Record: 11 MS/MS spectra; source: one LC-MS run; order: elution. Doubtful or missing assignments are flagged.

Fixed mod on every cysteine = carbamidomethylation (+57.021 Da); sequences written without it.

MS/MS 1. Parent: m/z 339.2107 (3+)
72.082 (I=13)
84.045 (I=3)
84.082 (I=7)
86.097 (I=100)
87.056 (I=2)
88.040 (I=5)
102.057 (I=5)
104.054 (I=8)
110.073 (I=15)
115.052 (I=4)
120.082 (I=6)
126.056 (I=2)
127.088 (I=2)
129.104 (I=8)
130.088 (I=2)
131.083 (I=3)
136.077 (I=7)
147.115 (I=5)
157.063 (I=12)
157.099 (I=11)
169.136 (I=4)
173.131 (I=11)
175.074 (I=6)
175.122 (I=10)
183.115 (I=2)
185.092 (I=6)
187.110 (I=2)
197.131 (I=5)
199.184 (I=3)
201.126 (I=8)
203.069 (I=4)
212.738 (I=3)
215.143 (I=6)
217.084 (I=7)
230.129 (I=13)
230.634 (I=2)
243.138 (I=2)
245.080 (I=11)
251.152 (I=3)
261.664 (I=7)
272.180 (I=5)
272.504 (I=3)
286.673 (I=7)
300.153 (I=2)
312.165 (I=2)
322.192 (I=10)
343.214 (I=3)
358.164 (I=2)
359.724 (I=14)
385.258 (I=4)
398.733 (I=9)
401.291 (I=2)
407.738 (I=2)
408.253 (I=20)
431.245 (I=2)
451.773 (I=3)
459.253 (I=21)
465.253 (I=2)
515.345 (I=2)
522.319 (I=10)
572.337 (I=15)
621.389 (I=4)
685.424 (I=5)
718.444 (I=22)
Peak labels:
mz,ion
175.122,y(1) +R
272.180,y(2) +P
385.258,y(3) +L
522.319,y(4) +H
261.664,y(4)++
621.389,y(5) +V
718.444,y(6) +P
359.724,y(6)++
408.253,y(7)++ +P
272.504,y(7)+++
451.773,y(8)++ +S
201.126,b(2) +IS
183.115,b(2)-H2O
173.131,a(2)
157.099,internal SP-CO
169.136,internal PV-CO
185.092,internal SP
197.131,internal PV
251.152,internal HL
431.245,internal PPVH
72.082,V immonium
86.097,L/I immonium
110.073,H immonium
Likeliest peptide: ISPPVHLPR (confidence 99%)
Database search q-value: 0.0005; Organism: Homo sapiens; Peptide ends: one end was not made by the enzyme

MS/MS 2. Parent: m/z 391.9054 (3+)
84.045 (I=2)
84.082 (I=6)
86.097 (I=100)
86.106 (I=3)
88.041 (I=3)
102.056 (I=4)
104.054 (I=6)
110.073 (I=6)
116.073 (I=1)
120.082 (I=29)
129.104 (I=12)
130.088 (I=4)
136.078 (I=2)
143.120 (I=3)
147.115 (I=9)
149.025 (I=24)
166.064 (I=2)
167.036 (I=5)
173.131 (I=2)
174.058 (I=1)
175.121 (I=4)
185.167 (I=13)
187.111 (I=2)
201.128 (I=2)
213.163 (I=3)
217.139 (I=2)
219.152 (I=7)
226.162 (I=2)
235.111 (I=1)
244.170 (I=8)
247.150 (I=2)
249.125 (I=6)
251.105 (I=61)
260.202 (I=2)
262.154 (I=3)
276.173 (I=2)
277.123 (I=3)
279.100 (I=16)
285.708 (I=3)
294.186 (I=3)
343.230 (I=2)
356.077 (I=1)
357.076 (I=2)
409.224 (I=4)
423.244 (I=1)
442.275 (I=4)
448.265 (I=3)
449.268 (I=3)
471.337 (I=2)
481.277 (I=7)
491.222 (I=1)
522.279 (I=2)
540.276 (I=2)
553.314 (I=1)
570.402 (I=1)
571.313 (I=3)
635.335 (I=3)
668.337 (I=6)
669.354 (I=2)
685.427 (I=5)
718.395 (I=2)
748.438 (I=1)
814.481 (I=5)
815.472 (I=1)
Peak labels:
mz,ion
147.115,y(1) +K
244.170,y(2) +P
343.230,y(3) +V
471.337,y(4) +K
570.402,y(5) +V
285.708,y(5)++
685.427,y(6) +D
814.481,y(7) +E
481.277,y(8)++ +F
213.163,b(2) +IV
129.104,y(1)-H2O
130.088,y(1)-NH3
185.167,a(2)
219.152,internal VF-CO
247.150,internal VF
249.125,internal FE-CO
277.123,internal FE
442.275,internal DVKV
491.222,internal VFED
84.045,E-H2O immonium
84.082,K-NH3 immonium
86.097,L/I immonium
88.041,D immonium
102.056,E immonium
120.082,F immonium
Likeliest peptide: IVFEDVKVPK (confidence 98%)
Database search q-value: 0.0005; Organism: Homo sapiens; Peptide ends: one end was not made by the enzyme

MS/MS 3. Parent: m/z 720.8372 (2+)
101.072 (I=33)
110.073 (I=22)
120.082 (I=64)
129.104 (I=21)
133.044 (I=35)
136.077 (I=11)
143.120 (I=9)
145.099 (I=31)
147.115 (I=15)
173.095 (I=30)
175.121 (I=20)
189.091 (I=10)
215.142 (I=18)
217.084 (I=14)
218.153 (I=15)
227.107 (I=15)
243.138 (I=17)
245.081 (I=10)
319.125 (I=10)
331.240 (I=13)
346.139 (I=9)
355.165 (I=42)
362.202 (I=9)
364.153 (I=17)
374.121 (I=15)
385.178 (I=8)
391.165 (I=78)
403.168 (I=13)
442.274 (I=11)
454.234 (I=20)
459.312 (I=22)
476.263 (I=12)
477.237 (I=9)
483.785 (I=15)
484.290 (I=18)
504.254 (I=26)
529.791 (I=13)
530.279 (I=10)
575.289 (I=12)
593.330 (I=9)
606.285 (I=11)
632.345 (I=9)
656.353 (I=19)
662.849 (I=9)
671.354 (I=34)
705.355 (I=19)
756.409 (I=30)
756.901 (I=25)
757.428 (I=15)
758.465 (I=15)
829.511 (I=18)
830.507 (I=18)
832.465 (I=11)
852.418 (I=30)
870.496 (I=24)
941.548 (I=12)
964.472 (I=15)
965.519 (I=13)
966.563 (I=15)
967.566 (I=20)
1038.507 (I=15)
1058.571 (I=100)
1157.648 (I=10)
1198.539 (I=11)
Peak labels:
mz,ion
147.115,y(1) +K
362.202,y(4) +ASG
477.237,y(5) +D
606.285,y(6) +E
705.355,y(7) +V
852.418,y(8) +F
1038.507,y(9) +W
1198.539,y(10) +C
243.138,b(2) +IE
403.168,b(3) +C
129.104,y(1)-H2O
215.142,a(2)
120.082,F immonium
133.044,C(cam) immonium
Likeliest peptide: IECWFVEDASGK (confidence 99%)
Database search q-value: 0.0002; Organism: Homo sapiens; Peptide ends: one end was not made by the enzyme

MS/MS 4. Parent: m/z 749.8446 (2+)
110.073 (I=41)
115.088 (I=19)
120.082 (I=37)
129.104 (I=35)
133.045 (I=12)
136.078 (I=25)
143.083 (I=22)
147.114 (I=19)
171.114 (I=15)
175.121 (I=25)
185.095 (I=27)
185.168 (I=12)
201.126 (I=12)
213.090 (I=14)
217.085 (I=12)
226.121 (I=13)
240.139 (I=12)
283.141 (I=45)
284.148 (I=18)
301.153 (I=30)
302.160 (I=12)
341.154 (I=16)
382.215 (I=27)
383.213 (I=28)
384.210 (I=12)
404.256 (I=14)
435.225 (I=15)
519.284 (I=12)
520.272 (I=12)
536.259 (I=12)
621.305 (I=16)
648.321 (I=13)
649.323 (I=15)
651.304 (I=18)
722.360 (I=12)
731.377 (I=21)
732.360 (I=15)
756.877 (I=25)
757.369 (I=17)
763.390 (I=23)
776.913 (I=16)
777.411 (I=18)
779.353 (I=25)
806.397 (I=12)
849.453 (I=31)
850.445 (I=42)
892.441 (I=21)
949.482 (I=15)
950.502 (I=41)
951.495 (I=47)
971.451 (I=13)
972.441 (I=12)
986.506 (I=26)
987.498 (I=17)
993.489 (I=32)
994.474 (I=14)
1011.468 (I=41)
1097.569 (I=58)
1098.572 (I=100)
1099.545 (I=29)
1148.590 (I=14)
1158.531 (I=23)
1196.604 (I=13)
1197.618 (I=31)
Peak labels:
mz,ion
147.114,y(1) +K
435.225,y(4) +NSS
621.305,y(5) +W
1011.468,y(9)
1158.531,y(10) +F
213.090,b(2) +DP
341.154,b(3) +Q
129.104,y(1)-H2O
185.095,a(2)
120.082,F immonium
Likeliest peptide: DPQFGDAFWNSSK (confidence 90%)
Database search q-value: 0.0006; Organism: Homo sapiens; Peptide ends: one end was not made by the enzyme

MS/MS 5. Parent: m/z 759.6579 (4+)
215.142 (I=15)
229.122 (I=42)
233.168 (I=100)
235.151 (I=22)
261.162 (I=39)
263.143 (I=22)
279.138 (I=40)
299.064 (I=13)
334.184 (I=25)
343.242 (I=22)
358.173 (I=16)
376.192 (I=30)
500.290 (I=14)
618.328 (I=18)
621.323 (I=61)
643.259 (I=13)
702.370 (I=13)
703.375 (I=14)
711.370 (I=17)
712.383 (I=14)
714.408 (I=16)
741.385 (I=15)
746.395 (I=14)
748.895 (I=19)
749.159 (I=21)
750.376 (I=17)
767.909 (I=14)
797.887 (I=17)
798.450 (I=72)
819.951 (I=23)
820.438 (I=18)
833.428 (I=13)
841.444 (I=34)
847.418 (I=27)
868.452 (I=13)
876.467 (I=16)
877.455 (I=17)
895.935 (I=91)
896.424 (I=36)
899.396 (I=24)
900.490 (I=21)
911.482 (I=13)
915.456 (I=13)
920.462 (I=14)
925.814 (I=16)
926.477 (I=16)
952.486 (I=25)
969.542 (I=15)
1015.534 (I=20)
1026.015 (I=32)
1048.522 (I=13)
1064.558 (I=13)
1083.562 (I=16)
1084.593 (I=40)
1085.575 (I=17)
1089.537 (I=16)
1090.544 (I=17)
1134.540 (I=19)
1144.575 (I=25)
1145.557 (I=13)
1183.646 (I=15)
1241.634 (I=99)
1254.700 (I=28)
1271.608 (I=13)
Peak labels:
mz,ion
343.242,y(3) +PVK
714.408,y(6) +DKQ
900.490,y(7) +W
1015.534,y(8) +D
1144.575,y(9) +E
1241.634,y(10) +P
621.323,y(10)++
915.456,y(15)++
925.814,y(23)+++
261.162,b(2) +FL
618.328,b(5) +EGK[Carbamyl]
841.444,b(14)++
797.887,y(13)-NH3++
767.909,b(13)-H2O++
233.168,a(2)
358.173,internal EGK[Carbamyl]
Likeliest peptide: FLEGK[Carbamyl]IKPHLMSQELPEDWDKQPVK (confidence 35%)

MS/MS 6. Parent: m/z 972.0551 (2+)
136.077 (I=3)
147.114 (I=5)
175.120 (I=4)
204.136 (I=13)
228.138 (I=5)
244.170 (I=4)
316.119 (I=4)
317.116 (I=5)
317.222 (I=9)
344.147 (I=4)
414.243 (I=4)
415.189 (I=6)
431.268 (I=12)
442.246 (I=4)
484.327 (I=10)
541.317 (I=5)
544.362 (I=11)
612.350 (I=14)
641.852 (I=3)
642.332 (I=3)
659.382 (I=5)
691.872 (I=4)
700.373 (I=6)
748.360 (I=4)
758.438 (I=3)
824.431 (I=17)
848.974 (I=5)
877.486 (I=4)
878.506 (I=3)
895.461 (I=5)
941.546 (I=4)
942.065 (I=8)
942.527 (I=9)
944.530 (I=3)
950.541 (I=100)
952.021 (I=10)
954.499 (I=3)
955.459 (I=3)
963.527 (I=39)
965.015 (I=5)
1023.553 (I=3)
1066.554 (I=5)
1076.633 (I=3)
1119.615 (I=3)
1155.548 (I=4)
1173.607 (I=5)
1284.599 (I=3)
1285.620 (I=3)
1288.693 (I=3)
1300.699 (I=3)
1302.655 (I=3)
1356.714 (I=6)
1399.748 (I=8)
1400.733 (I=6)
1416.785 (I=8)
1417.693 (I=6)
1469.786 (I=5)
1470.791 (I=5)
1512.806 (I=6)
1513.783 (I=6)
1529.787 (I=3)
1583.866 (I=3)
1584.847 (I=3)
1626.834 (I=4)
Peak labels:
mz,ion
147.114,y(1) +K
204.136,y(2) +G
317.222,y(3) +L
431.268,y(4) +N
442.246,b(4)
541.317,b(5) +V
612.350,b(6) +A
824.431,b(8) +PD
895.461,b(9) +A
1066.554,b(10) +K[Carbamyl]
1300.699,b(12) +SF
1399.748,b(13) +V
700.373,b(13)++
1512.806,b(14) +L
1626.834,b(15) +N
414.243,y(4)-NH3
642.332,b(12)-NH3++
691.872,b(13)-NH3++
963.527,precursor-NH3++
Likeliest peptide: VRGEVAPDAK[Carbamyl]SFVLNLGK (confidence 85%)
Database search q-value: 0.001; Organism: Homo sapiens

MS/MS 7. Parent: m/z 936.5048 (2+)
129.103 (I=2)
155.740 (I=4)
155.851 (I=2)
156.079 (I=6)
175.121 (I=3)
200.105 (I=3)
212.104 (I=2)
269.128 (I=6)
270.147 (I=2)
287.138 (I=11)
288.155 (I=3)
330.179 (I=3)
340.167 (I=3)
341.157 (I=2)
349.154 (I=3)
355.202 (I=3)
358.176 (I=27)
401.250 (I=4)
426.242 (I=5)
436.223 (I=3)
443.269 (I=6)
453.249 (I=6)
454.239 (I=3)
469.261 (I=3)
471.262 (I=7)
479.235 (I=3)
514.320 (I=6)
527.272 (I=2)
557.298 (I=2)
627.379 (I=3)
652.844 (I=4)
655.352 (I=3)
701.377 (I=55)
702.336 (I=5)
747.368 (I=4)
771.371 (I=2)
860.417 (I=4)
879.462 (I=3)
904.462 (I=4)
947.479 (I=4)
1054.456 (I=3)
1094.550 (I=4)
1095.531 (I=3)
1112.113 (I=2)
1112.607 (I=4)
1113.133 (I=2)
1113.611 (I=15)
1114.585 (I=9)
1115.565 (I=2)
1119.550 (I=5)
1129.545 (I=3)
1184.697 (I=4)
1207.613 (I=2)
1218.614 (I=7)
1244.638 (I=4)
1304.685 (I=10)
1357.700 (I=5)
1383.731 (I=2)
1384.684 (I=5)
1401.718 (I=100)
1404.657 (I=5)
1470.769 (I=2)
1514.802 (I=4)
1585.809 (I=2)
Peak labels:
mz,ion
175.121,y(1) +R
527.272,y(4) +HQS
747.368,y(6) +GY
947.479,y(8) +SL
1094.550,y(9) +F
1207.613,y(10) +L
1304.685,y(11) +P
652.844,y(11)++
1401.718,y(12) +P
701.377,y(12)++
1514.802,y(13) +L
287.138,b(3) +GTQ
358.176,b(4) +A
471.262,b(5) +L
1383.731,y(12)-H2O
1384.684,y(12)-NH3
269.128,b(3)-H2O
340.167,b(4)-H2O
453.249,b(5)-H2O
454.239,b(5)-NH3
330.179,a(4)
443.269,a(5)
200.105,internal QA
Likeliest peptide: GTQALPPLFSLGYHQSR (confidence 99%)
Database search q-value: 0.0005; Organism: Homo sapiens; Peptide ends: one end was not made by the enzyme

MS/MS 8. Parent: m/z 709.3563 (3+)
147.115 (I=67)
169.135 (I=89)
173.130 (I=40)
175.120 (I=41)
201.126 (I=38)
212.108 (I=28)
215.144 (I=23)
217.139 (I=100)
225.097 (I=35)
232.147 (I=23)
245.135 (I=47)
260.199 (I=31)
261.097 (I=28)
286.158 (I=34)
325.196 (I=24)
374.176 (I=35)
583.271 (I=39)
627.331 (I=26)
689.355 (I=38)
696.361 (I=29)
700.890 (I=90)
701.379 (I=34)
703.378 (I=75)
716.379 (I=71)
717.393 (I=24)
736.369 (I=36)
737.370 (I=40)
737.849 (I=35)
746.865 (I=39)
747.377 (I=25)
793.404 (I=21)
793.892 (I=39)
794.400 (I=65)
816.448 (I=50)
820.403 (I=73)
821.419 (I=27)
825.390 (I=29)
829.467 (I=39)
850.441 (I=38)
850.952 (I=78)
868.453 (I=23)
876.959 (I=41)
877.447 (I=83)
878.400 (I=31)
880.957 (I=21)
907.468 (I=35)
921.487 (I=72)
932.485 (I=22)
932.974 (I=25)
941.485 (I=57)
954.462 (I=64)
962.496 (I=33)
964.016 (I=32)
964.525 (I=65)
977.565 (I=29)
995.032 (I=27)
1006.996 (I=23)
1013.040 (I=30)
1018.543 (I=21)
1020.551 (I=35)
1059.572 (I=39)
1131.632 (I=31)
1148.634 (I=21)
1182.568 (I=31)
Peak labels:
mz,ion
175.120,y(1) +R
232.147,y(2) +G
736.369,y(6)
921.487,y(8) +GK
1020.551,y(9) +V
1148.634,y(10) +Q
689.355,y(12)++ +ND
746.865,y(13)++ +D
820.403,y(14)++ +F
1006.996,y(17)++ +MEL
245.135,b(2) +IM
374.176,b(3) +E
737.849,y(13)-H2O++
217.139,a(2)
Likeliest peptide: IMELFDNDQVGKDEFLGR (confidence 90%)
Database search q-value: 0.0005; Organism: Homo sapiens; Peptide ends: one end was not made by the enzyme

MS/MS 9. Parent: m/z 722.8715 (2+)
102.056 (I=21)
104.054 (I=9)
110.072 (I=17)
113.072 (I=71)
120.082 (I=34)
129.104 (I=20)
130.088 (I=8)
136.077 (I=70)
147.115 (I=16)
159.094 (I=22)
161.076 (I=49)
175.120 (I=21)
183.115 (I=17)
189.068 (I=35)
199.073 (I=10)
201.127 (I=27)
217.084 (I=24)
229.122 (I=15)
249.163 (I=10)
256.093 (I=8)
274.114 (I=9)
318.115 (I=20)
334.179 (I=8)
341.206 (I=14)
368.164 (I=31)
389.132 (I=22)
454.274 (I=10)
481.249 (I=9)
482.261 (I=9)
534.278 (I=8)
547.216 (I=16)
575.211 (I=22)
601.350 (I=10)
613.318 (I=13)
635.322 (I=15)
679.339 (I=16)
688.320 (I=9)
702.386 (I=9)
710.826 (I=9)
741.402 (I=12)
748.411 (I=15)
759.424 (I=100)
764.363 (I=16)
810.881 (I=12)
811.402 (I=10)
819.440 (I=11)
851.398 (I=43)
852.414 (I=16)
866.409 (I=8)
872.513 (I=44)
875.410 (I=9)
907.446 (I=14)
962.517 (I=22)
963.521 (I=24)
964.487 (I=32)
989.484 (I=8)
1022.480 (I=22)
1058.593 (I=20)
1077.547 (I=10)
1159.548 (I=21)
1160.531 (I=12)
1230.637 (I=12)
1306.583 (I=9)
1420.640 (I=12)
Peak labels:
mz,ion
175.120,y(1) +R
764.363,y(6)
851.398,y(7) +S
964.487,y(8) +I
368.164,b(3) +GFY
481.249,b(4) +L
102.056,E immonium
120.082,F immonium
136.077,Y immonium
Likeliest peptide: GFYLISPSEFER (confidence 75%)

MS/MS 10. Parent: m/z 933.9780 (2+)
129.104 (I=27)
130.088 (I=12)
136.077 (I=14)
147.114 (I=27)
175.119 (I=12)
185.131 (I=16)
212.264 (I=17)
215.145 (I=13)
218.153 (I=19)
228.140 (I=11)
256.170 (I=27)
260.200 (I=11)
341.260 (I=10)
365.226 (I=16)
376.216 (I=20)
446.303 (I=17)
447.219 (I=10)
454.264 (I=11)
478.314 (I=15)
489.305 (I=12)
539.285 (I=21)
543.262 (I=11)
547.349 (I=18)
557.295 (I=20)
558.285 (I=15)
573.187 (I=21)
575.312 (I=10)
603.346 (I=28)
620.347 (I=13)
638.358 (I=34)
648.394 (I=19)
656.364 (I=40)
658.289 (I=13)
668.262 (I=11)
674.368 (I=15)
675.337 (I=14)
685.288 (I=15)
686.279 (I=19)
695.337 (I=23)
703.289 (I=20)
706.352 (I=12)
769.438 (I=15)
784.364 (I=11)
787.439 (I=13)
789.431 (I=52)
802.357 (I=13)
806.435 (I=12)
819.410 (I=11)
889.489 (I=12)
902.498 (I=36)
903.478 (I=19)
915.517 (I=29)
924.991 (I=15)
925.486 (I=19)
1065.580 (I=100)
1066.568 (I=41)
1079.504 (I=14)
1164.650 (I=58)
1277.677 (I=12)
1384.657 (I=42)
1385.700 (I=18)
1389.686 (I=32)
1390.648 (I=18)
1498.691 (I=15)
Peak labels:
mz,ion
147.114,y(1) +K
376.216,y(3) +QT
489.305,y(4) +L
603.346,y(5) +N
789.431,y(6) +W
902.498,y(7) +I
1065.580,y(8) +Y
1164.650,y(9) +V
703.289,b(7)
802.357,b(8) +V
129.104,y(1)-H2O
130.088,y(1)-NH3
573.187,b(6)-NH3
685.288,b(7)-H2O
136.077,Y immonium
Likeliest peptide: SGSEDNLVYIWNLQTK (confidence 99%)
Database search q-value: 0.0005; Peptide ends: one end was not made by the enzyme

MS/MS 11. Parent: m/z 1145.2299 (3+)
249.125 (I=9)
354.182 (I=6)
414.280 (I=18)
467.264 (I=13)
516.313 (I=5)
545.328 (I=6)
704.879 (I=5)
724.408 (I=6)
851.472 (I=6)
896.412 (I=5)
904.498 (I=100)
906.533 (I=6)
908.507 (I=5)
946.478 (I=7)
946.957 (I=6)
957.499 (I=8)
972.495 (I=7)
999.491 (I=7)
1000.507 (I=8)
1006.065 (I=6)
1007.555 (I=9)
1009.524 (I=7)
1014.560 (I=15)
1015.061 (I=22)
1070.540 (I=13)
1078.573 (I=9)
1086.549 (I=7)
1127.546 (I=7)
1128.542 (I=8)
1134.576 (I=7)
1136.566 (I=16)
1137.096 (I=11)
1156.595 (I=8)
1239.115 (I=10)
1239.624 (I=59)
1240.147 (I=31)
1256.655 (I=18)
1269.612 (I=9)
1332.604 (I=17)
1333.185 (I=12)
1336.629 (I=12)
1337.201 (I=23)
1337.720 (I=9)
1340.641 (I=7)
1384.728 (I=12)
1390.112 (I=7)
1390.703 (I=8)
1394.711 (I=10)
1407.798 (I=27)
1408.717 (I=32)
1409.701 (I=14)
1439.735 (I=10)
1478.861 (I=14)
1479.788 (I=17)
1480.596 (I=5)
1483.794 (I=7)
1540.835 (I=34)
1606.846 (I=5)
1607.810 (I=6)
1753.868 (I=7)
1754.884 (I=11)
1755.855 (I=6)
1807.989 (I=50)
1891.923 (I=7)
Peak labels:
mz,ion
516.313,y(4)
1408.717,y(12)
1607.810,y(14) +QA
1754.884,y(15) +F
1891.923,y(16) +H
946.478,y(16)++
1070.540,y(18)++ +TF
1134.576,y(19)++ +Q
1239.624,y(21)++ +PI
249.125,b(2) +FT
1390.703,y(12)-H2O
Likeliest peptide: FTYDQDGEPIQTFHFQAPTMATYQ[Deamidated]VVELR (confidence 20%); FTYDQDGEPIQTFHFQ[Deamidated]APTMATYQVVELR (confidence 5%)
Localization is not certain.

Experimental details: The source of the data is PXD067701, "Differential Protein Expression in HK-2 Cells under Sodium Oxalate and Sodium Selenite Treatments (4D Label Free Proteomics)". The biological source of the sample is Homo sapiens. Human proximal tubular HK-2 cells were exposed to sodium oxalate (with sodium selenite also studied) to investigate oxalate-induced injury and ferroptosis by label-free proteomics. These runs hold untreated HK-2 cells and sodium oxalate-treated cells, three replicates each. The sample: strain: HK-2; material: cells. Cleaved with trypsin. Fragmentation by HCD; spectra measured on Q Exactive.